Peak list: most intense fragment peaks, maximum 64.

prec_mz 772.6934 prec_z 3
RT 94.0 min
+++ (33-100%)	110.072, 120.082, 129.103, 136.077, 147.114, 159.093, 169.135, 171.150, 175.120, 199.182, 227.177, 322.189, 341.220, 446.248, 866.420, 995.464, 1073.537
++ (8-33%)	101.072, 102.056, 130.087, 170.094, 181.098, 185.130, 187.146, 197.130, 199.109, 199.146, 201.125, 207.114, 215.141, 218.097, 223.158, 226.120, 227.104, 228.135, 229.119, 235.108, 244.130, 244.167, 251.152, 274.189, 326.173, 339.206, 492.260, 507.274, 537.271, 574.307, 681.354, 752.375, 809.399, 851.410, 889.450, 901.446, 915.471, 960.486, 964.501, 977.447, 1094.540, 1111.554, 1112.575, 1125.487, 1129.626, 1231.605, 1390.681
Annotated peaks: 175.120: y1, 492.260: y4, 752.375: y6, 809.399: y7, 866.420: y8, 995.464: y9, 1094.540: y10, 1125.487: b9, 977.447: y9-H2O, 326.173: internal-PVE, 537.271: internal-PVEGGP, 102.056: imm. E, 110.072: imm. H, 136.077: imm. Y, 159.093: imm. W
Suggested sequence: WC(cam)NLHIDEGPVEGGPYGPYR - 90%
PTMs: carbamidomethylation on C2
Formula: C104H146N28O31S
Mass error: +6.7 ppm
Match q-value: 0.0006
Protein match: Glutamate--tRNA ligase, mitochondrial (CAALFM_CR03110WA, A0A1D8PSE8)
Position in protein: 100-119
Organism: Candida albicans
Order not fixed by the main ion series: W1-G9, P15-Y16, G17-Y19

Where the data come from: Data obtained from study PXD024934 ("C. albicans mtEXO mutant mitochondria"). The sample originates from Candida albicans. The study examines how loss of the main mitochondrial RNA-degrading complex (mtEXO) changes the mitochondrial proteome of Candida albicans. Proteins from mitochondria isolated from mutant and control strains were compared by LC-MS/MS. Experimental condition: material: isolated mitochondria; extract: FASP trypsin digest. The protease here was trypsin. Fragmentation was carried out by HCD, with LTQ Orbitrap Elite as the instrument.